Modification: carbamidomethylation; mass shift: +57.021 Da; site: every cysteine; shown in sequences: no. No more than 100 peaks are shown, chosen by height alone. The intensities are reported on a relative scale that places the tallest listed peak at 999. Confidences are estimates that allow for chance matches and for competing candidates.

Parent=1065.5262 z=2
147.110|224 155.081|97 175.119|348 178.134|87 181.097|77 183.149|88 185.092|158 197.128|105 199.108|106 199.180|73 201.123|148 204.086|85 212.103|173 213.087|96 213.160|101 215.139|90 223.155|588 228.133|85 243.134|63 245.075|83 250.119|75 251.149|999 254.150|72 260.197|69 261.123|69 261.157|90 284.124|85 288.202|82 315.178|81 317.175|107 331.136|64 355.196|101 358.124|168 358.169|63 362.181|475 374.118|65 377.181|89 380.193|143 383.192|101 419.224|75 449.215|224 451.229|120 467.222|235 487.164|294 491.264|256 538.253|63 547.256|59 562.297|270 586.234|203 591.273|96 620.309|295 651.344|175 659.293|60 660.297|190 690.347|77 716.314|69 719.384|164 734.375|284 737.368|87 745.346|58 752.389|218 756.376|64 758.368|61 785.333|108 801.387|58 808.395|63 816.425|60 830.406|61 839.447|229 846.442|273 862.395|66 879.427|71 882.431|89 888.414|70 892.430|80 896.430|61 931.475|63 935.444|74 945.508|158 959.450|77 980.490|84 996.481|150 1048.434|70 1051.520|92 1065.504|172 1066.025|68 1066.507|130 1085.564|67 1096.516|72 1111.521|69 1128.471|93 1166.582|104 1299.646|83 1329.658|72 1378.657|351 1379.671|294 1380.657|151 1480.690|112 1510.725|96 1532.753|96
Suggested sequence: HLESIATPDAVNYVEACLK
Conf.: almost certain
Runners-up: n/a
Chemical formula: C93H148N24O31S; Explained intensity: 51%; Bond coverage: 13 of 18; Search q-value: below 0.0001; Taxon: Schistosoma mansoni; Precursor neutral mass: 2129.038 Da; Order taken from the database: H1-L2, I5-A6, P8-D9, A10-V11, A16-C17
Peak annotations: 147.110 (y1), 260.197 (y2), 491.264 (y4), 620.309 (y5), 719.384 (y6), 882.431 (y7), 996.481 (y8), 1166.582 (y10), 1378.657 (y12), 251.149 (b2), 380.193 (b3), 467.222 (b4), 651.344 (b6), 752.389 (b7), 1510.725 (b14), 1532.753 (y14-H2O), 362.181 (b3-H2O), 449.215 (b4-H2O), 562.297 (b5-H2O), 734.375 (b7-H2O), 223.155 (a2), 181.097 (int(TP-H2O)), 185.092 (int(PD-CO)), 199.108 (int(TP)), 201.123 (int(SI)), 213.087 (int(PD)), 215.139 (int(LE-CO)), 243.134 (int(LE)), 284.124 (int(PDA)), 377.181 (int(VNY)), 383.192 (int(PDAV)), 660.297 (int(PDAVNY)), 1379.671 (y12 13C)

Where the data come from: Sampled organism(s): Schistosoma mansoni. Conditions of this sample: material: male posterior third (back end); time: adult, 45 days after mouse infection; sex: male. Enzyme: trypsin.